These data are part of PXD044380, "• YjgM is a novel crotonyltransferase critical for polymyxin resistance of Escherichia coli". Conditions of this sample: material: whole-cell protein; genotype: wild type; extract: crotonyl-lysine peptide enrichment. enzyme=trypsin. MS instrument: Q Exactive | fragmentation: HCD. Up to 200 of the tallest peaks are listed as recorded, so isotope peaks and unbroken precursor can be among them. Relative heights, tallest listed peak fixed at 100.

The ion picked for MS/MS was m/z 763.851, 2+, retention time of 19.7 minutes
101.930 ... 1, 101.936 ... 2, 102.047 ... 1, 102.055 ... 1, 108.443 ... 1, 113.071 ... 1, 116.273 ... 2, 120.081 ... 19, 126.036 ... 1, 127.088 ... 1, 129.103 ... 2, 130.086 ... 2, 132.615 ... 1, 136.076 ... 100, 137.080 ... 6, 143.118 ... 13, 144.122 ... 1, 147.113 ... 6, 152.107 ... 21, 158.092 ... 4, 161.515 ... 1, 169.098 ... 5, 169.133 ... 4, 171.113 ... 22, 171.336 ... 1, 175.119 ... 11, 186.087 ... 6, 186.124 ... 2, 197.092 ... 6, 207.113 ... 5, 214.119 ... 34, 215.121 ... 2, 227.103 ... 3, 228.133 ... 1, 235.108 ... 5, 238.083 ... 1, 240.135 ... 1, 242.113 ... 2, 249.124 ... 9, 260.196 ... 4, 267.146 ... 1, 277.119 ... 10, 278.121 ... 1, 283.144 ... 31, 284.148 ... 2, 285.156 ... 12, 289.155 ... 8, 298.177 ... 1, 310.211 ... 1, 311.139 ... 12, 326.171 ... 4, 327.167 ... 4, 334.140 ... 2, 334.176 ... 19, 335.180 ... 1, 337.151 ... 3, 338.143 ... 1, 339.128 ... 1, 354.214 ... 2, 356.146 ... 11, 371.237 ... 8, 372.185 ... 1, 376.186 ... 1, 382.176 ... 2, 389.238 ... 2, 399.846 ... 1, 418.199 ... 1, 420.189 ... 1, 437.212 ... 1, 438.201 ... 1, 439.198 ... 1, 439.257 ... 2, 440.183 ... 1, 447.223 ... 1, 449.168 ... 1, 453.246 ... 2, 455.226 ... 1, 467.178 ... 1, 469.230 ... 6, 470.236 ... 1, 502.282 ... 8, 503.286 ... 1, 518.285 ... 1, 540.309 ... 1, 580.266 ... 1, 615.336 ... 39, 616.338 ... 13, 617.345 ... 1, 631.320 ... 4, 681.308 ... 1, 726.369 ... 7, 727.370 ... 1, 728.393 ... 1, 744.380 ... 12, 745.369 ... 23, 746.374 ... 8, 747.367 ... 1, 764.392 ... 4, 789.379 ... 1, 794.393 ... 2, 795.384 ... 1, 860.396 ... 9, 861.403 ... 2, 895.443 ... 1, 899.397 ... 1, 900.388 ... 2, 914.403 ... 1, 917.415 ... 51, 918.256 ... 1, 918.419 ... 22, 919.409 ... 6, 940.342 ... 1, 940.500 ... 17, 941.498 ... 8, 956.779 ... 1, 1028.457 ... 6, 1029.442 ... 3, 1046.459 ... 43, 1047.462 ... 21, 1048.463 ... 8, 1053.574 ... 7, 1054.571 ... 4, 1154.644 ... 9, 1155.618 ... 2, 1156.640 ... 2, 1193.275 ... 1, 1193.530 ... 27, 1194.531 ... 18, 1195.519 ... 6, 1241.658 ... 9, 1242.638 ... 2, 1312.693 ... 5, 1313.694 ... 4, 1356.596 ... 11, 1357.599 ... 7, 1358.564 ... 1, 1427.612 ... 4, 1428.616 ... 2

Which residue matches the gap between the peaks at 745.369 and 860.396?
Gap 115.027: aspartate (D), residue mass 115.027.

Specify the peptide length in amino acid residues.
Its length is 12 residues.

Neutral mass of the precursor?
With 1.00728 as the proton mass, (m/z − 1.00728) × 2 = 1525.687 Da.

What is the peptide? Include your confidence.
VAYFEGDNEMK(+68.03)R, probability 90%

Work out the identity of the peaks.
{"136.076": "Imm-Y", "917.415": "y7+", "1046.459": "y8+", "283.144": "int YF-CO", "1193.530": "y9+", "745.369": "y5+", "171.113": "b2+", "918.419": "y7+ M+1", "1047.462": "y8+ M+1", "120.081": "Imm-F", "334.176": "b3+", "1194.531": "y9+ M+1", "143.118": "a2+", "311.139": "int YF", "175.119": "y1+", "1356.596": "y10+", "277.119": "int FE", "249.124": "int FE-CO", "860.396": "y6+", "371.237": "y2+", "1048.463": "y8+ M+2", "502.282": "y3+", "746.374": "y5+ M+1", "1357.599": "y10+ M+1", "1028.457": "y8-H2O+", "137.080": "Imm-Y M+1", "235.108": "int AY", "207.113": "int AY-CO", "158.092": "y1-NH3+", "631.320": "y4+", "1427.612": "y11+", "1029.442": "y8-NH3+", "382.176": "int AYF", "900.388": "y7-NH3+", "284.148": "int YF-CO M+1", "1428.616": "y11+ M+1", "354.214": "y2-NH3+", "861.403": "y6+ M+1", "334.140": "int FEG", "335.180": "b3+ M+1", "503.286": "y3+ M+1", "102.055": "Imm-E", "449.168": "int FEGD", "144.122": "a2+ M+1", "440.183": "int YFE", "899.397": "y7-H2O+", "278.121": "int FE M+1"}

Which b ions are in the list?
b2 and b3.

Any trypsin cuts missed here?
There are none.

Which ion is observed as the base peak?
m/z 136.076: Imm-Y, the immonium ion of tyrosine.

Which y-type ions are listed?
y1, y2, y3, y4, y5, y6, y7, y8, y9, y10 and y11.